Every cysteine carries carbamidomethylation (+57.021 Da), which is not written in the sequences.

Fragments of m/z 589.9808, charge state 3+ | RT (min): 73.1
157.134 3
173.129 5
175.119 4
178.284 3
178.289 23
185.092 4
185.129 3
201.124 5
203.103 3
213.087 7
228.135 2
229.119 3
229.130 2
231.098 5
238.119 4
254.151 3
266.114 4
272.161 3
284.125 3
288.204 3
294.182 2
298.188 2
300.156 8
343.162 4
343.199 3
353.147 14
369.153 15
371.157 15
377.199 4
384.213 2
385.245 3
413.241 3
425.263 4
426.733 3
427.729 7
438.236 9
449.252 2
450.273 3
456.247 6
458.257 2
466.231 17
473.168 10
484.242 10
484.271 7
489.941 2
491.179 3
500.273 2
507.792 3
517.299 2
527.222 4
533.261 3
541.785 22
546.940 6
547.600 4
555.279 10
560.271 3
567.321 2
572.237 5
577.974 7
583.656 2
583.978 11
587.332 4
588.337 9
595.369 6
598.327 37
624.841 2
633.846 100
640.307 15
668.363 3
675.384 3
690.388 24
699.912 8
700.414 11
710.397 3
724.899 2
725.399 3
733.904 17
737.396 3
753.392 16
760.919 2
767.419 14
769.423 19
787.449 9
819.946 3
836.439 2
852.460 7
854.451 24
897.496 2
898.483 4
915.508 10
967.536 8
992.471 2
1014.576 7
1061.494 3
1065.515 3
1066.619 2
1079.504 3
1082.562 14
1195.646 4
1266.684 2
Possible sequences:
  ETASIALDLSGDGLHLR: 0.99
PTMs: none | Elemental formula: C75H126N22O27 | Calculated mass: 1766.9163 Da | Precursor error: +2.4 ppm | Explained intensity: 60% | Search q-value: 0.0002 | Protein match: Ribosomal RNA large subunit methyltransferase K/L (rlmL, Q8XDB2) | Position in protein: 146-162 | Species: Escherichia coli | Residues the ladder does not order: G13-L14
Explained peaks: internal IA-CO (157.13), internal SI-CO (173.13), y1 (175.12), internal IA (185.13), internal SI (201.12), a2 (203.10), b2-H2O (213.09), internal LD (229.12), b2 (231.10), internal ASI-H2O (254.15), internal ASI (272.16), b3-H2O (284.13), y2 (288.20), y5++ (298.19), internal ALD (300.16), internal GDGL (343.16), internal ASIA (343.20), b4-H2O (371.16), y7++ (384.21), internal SIAL (385.25), internal IALD (413.24), y3 (425.26), y8++ (427.73), b5-H2O (484.24), y9++ (484.27), y10++ (541.79), b6-H2O (555.28), precursor-H2O+++ (583.98), y5 (595.37), y11++ (598.33), y12-H2O++ (624.84), y12++ (633.85), b7-H2O (668.36), y13++ (690.39), y6 (710.40), y14-H2O++ (724.90), y14-H2O++ isotope (725.40), y14++ (733.90), y7 (767.42), y15++ (769.42), y16++ (819.95), y8-H2O (836.44), y8 (854.45), y9 (967.54), y10 (1082.56), y11 (1195.65), y12 (1266.68)

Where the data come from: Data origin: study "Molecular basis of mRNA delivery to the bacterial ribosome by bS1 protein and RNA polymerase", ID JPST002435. The material is from Escherichia coli. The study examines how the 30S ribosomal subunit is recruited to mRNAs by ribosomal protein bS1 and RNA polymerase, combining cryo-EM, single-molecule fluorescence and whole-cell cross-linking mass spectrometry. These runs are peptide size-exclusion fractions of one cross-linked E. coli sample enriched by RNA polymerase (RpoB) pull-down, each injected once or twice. Sample conditions: fraction: peptide SEC fraction 9. Digestion of the proteins employed trypsin. Instrument: Orbitrap Fusion Lumos, HCD.